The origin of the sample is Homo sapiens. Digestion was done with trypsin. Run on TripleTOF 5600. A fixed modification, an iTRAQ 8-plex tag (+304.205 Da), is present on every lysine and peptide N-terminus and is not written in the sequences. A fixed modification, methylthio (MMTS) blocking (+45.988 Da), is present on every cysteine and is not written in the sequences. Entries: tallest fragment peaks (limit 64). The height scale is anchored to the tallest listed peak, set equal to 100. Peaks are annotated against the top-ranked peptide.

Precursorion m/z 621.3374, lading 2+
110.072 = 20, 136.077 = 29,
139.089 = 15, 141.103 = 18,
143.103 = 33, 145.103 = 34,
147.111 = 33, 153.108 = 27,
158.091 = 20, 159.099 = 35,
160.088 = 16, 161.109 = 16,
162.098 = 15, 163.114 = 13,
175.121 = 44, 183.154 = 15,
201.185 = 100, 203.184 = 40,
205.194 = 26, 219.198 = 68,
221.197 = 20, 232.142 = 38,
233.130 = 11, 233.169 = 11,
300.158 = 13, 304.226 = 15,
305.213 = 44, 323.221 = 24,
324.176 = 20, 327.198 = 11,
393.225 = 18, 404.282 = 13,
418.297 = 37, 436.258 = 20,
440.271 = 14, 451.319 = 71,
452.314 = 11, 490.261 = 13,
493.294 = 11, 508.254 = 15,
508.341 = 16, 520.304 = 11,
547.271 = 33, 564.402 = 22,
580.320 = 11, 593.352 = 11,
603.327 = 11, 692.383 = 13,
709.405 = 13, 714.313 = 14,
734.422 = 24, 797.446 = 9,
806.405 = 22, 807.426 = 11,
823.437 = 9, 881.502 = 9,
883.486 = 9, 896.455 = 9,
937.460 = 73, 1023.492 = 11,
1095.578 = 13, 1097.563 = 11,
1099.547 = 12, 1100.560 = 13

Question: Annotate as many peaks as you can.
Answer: 175.121 is y1 +R, 232.142 is y2 +G, 508.254 is y4 +FE, 692.383 is y6 +AL, 806.405 is y7 +N, 436.258 is b1 +M, 734.422 is b4 +NAL, 881.502 is b5 +F, 158.091 is y1-NH3, 603.327 is b3-H2O, 593.352 is a3, 305.213 is tag ion

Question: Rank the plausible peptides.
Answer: MNALFEGR
Match probability: 0.99

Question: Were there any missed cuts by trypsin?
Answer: No.

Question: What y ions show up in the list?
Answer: y1, y2, y4, y6 and y7.

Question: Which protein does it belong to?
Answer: Pinin (PNN, Q9H307), residues 263 to 270.

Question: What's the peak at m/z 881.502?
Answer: That's b5 at m/z 881.502, in other words the first 5 residues (MNALF), charge 1+.